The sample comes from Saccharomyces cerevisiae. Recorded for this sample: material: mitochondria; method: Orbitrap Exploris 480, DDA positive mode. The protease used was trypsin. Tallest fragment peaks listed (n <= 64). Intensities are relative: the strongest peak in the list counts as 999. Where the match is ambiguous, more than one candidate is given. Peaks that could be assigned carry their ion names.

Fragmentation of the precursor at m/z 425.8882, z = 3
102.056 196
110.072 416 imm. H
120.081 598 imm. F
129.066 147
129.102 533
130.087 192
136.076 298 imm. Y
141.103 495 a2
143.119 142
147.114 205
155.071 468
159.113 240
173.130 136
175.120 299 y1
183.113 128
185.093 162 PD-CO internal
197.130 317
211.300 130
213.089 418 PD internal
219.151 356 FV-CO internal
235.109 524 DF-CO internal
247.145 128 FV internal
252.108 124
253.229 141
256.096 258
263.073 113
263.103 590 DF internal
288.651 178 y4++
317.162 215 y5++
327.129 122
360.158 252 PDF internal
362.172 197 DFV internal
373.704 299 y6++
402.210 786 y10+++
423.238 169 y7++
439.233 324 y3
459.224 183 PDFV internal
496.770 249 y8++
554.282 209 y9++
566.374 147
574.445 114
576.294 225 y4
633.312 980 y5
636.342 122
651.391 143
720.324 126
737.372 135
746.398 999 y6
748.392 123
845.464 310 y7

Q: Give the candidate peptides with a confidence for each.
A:
1. APDFVIGHYTR [99%]